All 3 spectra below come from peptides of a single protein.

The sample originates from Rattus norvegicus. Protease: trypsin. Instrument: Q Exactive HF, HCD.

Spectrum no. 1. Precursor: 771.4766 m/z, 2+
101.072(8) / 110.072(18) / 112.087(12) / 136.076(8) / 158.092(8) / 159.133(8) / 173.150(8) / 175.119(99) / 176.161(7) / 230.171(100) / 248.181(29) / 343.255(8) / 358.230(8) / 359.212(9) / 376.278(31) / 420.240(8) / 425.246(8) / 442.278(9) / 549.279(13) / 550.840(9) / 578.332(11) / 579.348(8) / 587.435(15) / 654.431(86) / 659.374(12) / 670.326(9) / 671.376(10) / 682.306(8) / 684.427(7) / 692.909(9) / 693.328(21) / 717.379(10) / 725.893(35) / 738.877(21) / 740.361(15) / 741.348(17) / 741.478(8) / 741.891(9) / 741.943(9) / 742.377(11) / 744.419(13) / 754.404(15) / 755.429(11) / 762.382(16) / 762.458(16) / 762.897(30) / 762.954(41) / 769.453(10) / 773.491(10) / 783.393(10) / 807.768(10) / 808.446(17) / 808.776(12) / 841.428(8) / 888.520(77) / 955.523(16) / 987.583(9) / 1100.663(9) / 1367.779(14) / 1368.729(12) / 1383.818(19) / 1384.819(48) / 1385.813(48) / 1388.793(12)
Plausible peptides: {"(+229.16)-K(+229.16)GEDVLGPLR": 0.99}
Labelled peaks: 112.087 = imm R-17, 158.092 = y1-17, 175.119 = y1, 230.171 = cleaved tag, 425.246 = y4-17, 442.278 = y4, 550.840 = b6^2, 579.348 = b7^2, 587.435 = b1, 654.431 = y6, 684.427 = b9^2, 762.458 = p-18^2, 762.954 = p-17^2, 769.453 = y7, 773.491 = b3, 888.520 = b4, 955.523 = y9, 987.583 = b5, 1100.663 = b6

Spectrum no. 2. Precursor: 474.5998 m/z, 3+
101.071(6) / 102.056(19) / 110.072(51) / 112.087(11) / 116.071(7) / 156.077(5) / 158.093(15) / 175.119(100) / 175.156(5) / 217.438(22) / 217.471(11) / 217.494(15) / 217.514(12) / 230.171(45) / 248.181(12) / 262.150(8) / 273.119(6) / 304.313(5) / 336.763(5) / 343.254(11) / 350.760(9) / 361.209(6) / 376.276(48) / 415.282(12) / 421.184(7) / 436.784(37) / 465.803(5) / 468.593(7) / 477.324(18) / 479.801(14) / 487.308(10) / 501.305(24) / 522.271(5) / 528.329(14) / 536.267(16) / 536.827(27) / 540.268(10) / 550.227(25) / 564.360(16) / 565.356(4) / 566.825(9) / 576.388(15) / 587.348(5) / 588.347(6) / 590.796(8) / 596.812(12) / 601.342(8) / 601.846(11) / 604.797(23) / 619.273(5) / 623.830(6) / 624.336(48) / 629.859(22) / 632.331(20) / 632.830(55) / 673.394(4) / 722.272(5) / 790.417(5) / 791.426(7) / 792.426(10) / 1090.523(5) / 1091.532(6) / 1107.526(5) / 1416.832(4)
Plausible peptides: {"(+229.16)-IK(+229.16)GDEMDR": 0.99}
Labelled peaks: 102.056 = imm E, 112.087 = imm R-17, 158.093 = y1-17, 175.119 = y1, 230.171 = cleaved tag, 273.119 = y2-17, 343.254 = b1, 350.760 = b2^2, 421.184 = y3, 436.784 = b4^2, 468.593 = p-18^3, 501.305 = b5^2, 540.268 = y7^2, 550.227 = y4, 566.825 = b6^2, 624.336 = b7^2, 722.272 = y6

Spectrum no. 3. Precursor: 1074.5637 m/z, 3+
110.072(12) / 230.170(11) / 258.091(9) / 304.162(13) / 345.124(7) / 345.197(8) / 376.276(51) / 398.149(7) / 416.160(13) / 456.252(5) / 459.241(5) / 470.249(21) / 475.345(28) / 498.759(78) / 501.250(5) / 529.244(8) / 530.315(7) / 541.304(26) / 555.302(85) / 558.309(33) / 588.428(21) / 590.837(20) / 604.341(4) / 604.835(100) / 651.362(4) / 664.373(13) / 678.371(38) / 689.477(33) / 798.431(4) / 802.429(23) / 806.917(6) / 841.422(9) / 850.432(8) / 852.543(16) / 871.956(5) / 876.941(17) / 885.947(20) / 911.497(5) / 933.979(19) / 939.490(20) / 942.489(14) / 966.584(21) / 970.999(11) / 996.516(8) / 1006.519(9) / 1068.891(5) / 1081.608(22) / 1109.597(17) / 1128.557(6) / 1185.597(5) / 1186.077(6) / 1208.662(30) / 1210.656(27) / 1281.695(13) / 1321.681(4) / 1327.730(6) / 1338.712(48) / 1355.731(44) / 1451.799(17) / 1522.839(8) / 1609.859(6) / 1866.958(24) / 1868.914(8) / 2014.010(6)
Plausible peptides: {"(+229.16)-DNVPFHGLVFPC(+57.02)SALGAEDNYTLVK(+229.16)": 0.99}
Labelled peaks: 110.072 = imm H, 230.170 = cleaved tag, 258.091 = int PC(+57.02), 345.124 = int PC(+57.02)S, 345.197 = b1, 376.276 = y1, 416.160 = int PC(+57.02)SA, 459.241 = b2, 470.249 = b6^2, 475.345 = y2, 498.759 = b7^2, 529.244 = int PC(+57.02)SAL, 530.315 = a3, 541.304 = y7^2, 555.302 = b8^2, 558.309 = b3, 588.428 = y3, 604.835 = b9^2, 651.362 = int PFHGLV, 678.371 = b10^2, 689.477 = y4, 802.429 = b5, 806.917 = b12^2, 841.422 = b13-18^2, 850.432 = b13^2, 852.543 = y5, 876.941 = b14-18^2, 885.947 = b14^2, 911.497 = a6, 933.979 = y15^2, 939.490 = b6, 942.489 = b15^2, 966.584 = y6, 970.999 = b16^2, 996.516 = b7, 1006.519 = b17^2, 1068.891 = p-17^3, 1081.608 = y7, 1109.597 = b8, 1128.557 = b19^2, 1208.662 = b9, 1210.656 = y8, 1281.695 = y9, 1321.681 = y10-17, 1327.730 = a10, 1338.712 = y10, 1355.731 = b10, 1451.799 = y11, 1522.839 = y12, 1609.859 = y13, 1866.958 = y15, 2014.010 = y16

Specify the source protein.
Methionine--tRNA ligase, cytoplasmic (Mars1, D3Z941).

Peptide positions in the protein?
KGEDVLGPLR (109-118), DNVPFHGLVFPCSALGAEDNYTLVK (557-581), IKGDEMDR (730-737).

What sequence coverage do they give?
4%, that is 43 of 979 residues.